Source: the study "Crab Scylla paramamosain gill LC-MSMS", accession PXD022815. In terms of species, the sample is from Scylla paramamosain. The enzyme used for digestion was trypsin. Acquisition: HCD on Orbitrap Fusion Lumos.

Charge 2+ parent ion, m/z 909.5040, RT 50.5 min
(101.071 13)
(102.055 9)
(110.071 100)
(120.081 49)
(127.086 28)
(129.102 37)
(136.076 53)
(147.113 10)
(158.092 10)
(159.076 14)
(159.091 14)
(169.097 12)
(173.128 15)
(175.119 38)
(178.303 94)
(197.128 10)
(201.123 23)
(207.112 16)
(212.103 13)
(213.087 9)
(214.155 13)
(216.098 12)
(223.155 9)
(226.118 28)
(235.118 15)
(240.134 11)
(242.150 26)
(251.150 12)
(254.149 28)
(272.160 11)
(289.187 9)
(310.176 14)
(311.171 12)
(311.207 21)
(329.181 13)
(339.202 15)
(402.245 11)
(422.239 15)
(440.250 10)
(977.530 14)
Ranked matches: {"ASLQISQIPAGITVEYK": 0.65, "none of these": 0.35}
Precursor neutral mass: 1816.993 Da
What each peak is: 101.07 Q immonium; 102.06 E immonium; 129.10 y1-H2O; 136.08 Y immonium; 147.11 y1; 159.08 b2; 254.15 b3-H2O; 272.16 b3; 310.18 y2; 977.53 y9